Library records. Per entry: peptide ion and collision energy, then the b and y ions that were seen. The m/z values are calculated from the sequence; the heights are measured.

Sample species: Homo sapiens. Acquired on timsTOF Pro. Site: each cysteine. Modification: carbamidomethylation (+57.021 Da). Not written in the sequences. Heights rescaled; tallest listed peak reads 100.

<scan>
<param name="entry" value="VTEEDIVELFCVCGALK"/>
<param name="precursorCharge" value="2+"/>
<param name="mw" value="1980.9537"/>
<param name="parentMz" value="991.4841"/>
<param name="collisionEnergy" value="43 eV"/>
<masses>459.209 548.286 574.235 647.354 687.320 786.388 807.385 954.454 1028.515 1067.538 1196.580 1295.649</masses>
<heights>8 53 53 41 97 100 47 30 45 93 82 64</heights>
<ion>"b4" "y5" "b5" "y6" "b6" "b7" "y7" "y8" "b9" "y9" "y10" "y11"</ion>
</scan>

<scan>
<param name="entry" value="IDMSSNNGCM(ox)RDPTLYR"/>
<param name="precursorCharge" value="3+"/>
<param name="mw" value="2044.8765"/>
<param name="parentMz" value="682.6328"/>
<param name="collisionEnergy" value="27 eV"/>
<masses>229.118 360.159 447.191 534.223 642.795 649.367 699.816 756.838 762.309 764.394 800.354 843.870 909.390 966.904</masses>
<heights>100 68 46 80 82 41 84 47 78 28 66 94 49 36</heights>
<ion>"b2" "b3" "b4" "b5" "y10++" "y5" "y11++" "y12++" "b7" "y6" "y13++" "y14++" "y15++" "y16++"</ion>
</scan>

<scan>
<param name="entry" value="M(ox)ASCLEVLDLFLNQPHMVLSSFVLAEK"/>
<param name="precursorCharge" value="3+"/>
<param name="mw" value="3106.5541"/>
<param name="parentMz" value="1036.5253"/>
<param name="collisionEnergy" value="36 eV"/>
<masses>347.193 708.269 729.395 793.424 807.338 920.422 942.953 980.522 1037.064 1151.119 1321.717</masses>
<heights>100 57 76 55 73 41 98 85 20 35 72</heights>
<ion>"y3" "b6" "y13++" "y14++" "b7" "b8" "b16++" "y17++" "y18++" "y20++" "y23++"</ion>
</scan>

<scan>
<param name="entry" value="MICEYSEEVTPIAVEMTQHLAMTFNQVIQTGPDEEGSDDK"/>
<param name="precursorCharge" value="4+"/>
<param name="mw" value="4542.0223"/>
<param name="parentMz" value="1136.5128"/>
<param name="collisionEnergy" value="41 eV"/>
<masses>496.196 521.220 534.205 575.231 639.260 650.263 695.802 697.268 779.305 784.300 866.387 894.332 939.921 990.445 991.385 1048.406 1055.965 1141.454 1149.454 1217.060 1242.502 1277.513 1390.597 1523.676</masses>
<heights>56 64 57 95 100 57 86 28 87 71 73 63 85 71 23 40 52 74 69 85 86 64 72 46</heights>
<ion>"y9++" "y5" "b4" "y11++" "y12++" "y6" "y13++" "b5" "y7" "b6" "y16++" "y8" "y17++" "y18++" "y9" "y10" "y19++" "b9" "y11" "b21++" "b10" "y12" "y13" "b13"</ion>
</scan>